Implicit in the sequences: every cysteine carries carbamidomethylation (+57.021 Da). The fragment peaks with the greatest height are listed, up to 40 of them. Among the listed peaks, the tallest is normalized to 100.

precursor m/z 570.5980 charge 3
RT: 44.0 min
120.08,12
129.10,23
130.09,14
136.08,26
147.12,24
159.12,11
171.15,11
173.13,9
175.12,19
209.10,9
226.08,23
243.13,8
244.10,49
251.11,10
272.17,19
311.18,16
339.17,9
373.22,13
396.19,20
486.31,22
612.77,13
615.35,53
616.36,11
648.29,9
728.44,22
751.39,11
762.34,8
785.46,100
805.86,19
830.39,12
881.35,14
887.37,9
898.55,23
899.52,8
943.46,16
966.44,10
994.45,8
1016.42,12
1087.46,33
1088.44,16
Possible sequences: {"VSIDAHAEECFFER": "99%"}
Elemental formula: C74H108N20O25S
Theoretical neutral mass: 1708.7515 Da
Precursor error: +12.1 ppm
Matched intensity: 18%
Bond coverage: 7 of 13
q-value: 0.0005
Protein's organism: Homo sapiens
Precursor neutral mass: 1708.772 Da
Peptide ends: one end was not made by the enzyme
Peak assignments: 120.08 (imm F); 159.12 (a2); 175.12 (y1); 612.77 (y9++); 648.29 (y10++); 762.34 (y12++); 805.86 (y13++); 1016.42 (y7); 1087.46 (y8)

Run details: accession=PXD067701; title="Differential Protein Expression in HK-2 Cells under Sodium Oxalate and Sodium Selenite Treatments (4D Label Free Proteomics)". The sample was prepared from Homo sapiens. Sample conditions: strain: HK-2; material: cells. Proteins were cut into peptides with trypsin. Fragmentation by HCD; spectra measured on Q Exactive.